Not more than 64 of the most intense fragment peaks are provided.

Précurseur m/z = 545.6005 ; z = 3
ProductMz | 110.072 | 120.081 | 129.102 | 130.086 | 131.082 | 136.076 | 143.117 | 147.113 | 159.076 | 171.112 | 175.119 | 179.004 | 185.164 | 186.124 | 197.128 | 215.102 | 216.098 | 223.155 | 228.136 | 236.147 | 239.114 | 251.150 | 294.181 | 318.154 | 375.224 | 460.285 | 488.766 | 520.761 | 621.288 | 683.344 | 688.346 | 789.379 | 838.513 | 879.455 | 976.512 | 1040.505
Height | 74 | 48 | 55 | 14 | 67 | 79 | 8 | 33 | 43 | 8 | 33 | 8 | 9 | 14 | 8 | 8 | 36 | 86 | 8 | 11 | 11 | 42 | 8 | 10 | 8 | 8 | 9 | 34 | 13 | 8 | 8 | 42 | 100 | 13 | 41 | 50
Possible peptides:
1. SATPTHPPYFEM(+15.99)IK	strong, 90%
PTMs: oxidation on M12
Formula: C75H111N17O22S
Calculated monoisotopic mass: 1633.7810 Da
Mass error: -0.8 ppm
Matched intensity: 59%
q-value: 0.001
Species: Solanum lycopersicum
Residues the ladder does not order: S1-A2, P4-H6, F10-I13
Labelled peaks: 136.08 is imm. Y; 110.07 is imm. H; 131.08 is a(2)+; 129.10 is y(1)-H2O+; 1040.51 is y(8)+; 120.08 is imm. F; 159.08 is b(2)+; 789.38 is b(8)+; 976.51 is y(8)-CH4SO+; 520.76 is y(8)++; 147.11 is y(1)+; 130.09 is y(1)-NH3+; 879.46 is y(7)-CH4SO+; 239.11 is internal TH; 683.34 is y(5)+; 688.35 is y(11)++

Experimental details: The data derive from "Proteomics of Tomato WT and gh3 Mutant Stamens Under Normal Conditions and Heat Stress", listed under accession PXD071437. Sample organism: Solanum lycopersicum. Conditions of this sample: strain: Micro-Tom; material: stamens from 10 mm floral buds. The digesting enzyme was trypsin. Acquired on Q Exactive.